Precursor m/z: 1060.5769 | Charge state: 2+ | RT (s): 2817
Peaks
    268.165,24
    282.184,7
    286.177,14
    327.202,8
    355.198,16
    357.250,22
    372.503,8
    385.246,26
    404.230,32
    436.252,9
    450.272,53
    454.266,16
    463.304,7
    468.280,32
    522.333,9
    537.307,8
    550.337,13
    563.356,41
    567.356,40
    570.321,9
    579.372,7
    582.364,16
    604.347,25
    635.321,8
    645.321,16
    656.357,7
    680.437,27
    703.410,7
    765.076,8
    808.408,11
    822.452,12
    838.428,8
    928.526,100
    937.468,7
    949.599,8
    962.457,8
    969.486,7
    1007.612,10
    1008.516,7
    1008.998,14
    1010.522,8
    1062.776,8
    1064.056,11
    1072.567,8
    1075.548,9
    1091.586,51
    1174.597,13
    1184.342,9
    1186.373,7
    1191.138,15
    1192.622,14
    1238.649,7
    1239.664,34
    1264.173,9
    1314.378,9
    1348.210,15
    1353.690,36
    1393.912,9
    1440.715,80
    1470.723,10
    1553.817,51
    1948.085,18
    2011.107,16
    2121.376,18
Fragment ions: none made
First choice: unassigned

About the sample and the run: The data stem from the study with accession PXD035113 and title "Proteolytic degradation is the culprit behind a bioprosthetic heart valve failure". The origin of the sample is Homo sapiens. Digest: trypsin. Source instrument: maXis.